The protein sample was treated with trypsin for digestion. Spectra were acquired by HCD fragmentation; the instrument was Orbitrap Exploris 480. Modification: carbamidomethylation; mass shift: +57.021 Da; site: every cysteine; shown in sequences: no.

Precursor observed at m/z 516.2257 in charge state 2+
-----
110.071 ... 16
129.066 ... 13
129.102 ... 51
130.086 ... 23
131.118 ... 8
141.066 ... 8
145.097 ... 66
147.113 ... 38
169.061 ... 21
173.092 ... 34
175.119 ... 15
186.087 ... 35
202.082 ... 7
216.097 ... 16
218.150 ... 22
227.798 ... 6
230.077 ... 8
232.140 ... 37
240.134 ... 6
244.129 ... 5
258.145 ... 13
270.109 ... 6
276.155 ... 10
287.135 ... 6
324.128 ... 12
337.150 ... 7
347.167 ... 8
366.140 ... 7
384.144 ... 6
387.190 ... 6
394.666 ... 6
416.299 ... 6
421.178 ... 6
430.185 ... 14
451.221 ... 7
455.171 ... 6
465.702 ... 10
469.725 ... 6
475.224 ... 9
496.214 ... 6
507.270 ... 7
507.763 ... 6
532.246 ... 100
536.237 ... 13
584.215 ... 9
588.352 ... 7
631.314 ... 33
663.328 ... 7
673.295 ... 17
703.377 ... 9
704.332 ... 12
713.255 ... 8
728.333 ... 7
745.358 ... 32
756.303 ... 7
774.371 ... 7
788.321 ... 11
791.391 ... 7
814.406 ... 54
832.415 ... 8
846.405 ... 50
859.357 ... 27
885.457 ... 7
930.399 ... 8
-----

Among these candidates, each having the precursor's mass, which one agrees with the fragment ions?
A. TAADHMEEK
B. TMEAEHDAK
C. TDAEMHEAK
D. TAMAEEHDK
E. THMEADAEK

A, i.e. TAADHMEEK. Totals of matched b and y ions: 15 for A, 4 for B, 4 for C, 7 for D and 5 for E.

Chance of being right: 0.99
Assignments: 147.113 y1; 276.155 y2; 536.237 y4; 673.295 y5; 337.150 y5²⁺; 788.321 y6; 394.666 y6²⁺; 859.357 y7; 430.185 y7²⁺; 930.399 y8; 465.702 y8²⁺; 173.092 b2; 244.129 b3; 496.214 b5; 756.303 b7; 129.102 y1-H2O; 130.086 y1-NH3; 258.145 y2-H2O; 387.190 y3-H2O; 421.178 y7-H2O²⁺; 145.097 a2; 324.128 int(ADH); 455.171 int(ADHM); 110.071 imm H